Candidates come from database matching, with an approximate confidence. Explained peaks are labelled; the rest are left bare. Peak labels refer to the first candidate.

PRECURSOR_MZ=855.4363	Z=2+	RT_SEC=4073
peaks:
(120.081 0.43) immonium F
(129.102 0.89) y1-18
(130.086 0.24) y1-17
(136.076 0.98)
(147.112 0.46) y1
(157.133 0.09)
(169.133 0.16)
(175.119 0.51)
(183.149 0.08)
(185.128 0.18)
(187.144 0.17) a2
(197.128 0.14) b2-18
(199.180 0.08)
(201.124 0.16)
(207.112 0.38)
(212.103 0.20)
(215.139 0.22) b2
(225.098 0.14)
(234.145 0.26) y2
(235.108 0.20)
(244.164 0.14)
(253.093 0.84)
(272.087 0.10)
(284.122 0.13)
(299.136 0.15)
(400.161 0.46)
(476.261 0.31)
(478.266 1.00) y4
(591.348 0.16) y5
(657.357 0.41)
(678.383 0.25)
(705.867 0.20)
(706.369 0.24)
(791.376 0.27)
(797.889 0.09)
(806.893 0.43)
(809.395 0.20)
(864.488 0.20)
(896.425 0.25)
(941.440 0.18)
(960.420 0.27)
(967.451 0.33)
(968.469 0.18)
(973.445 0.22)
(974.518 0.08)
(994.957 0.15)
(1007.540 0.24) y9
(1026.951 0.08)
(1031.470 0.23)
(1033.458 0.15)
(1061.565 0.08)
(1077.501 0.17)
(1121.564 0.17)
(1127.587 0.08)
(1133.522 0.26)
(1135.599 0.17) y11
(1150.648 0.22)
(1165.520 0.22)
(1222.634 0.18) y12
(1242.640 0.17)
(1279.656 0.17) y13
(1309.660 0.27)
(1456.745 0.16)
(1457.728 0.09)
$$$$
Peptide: ITTDGSGASTLDIPFSK
Match confidence: 99%
Modified residues: none
Elemental formula: C74H120N18O28
Calculated mass: 1708.8519 Da
Precursor error: +3.6 ppm
Explained intensity: 29%
Bond coverage: 9 of 16
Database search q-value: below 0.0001
Observed mass: 1708.858 Da
Residues whose order the peaks leave open: I1-T2, T3-D4, G7-A8, S9-D12, P14-F15

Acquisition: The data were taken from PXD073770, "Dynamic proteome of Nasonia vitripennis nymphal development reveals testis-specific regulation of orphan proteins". Taxonomy: Nasonia vitripennis. Proteins were subjected to digestion with trypsin. These spectra were measured on Q Exactive HF.